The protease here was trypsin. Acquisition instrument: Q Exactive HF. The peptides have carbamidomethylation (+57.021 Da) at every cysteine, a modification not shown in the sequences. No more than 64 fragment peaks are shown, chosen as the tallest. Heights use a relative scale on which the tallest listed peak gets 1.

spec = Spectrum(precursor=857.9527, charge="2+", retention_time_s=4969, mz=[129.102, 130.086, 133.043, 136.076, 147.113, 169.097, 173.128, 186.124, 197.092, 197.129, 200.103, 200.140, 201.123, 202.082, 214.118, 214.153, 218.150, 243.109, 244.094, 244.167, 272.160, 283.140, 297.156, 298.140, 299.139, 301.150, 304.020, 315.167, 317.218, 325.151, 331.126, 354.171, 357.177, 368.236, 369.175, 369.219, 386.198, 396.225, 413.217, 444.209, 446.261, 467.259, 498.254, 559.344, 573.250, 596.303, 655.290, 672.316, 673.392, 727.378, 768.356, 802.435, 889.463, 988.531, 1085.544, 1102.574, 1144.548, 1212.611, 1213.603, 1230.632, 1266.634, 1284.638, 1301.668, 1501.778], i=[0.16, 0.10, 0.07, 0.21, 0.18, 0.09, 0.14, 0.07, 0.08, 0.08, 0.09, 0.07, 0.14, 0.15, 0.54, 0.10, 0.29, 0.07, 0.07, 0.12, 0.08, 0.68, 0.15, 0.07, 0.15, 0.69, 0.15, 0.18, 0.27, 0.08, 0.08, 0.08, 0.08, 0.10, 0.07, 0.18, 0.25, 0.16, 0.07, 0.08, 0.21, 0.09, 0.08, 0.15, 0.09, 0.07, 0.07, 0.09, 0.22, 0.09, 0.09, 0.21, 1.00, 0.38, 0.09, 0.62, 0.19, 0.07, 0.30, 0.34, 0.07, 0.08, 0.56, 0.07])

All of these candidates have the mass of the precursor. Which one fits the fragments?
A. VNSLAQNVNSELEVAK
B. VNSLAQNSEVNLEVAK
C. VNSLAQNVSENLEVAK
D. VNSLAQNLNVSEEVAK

Answer: C
b and y ions with a match: 14 for A, 14 for B, 16 for C and 12 for D.

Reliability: 0.99
Assignments:
147.113 y1
218.150 y2
317.218 y3
446.261 y4
559.344 y5
673.392 y6
802.435 y7
889.463 y8
988.531 y9
1102.574 y10
1230.632 y11
1301.668 y12
1501.778 y14
214.118 b2
301.150 b3
727.378 b7
129.102 y1-H2O
130.086 y1-NH3
200.140 y2-H2O
201.123 y2-NH3
1085.544 y10-NH3
1212.611 y11-H2O
1213.603 y11-NH3
1284.638 y12-NH3
197.092 b2-NH3
283.140 b3-H2O
396.225 b4-H2O
467.259 b5-H2O
596.303 b6-NH3
186.124 a2
200.103 int. AQ
202.082 int. NS
243.109 int. QN
244.094 int. EN
272.160 int. SLA
297.156 int. NSL-H2O
315.167 int. NSL
331.126 int. SEN
357.177 int. ENL
413.217 int. AQNV
444.209 int. SENL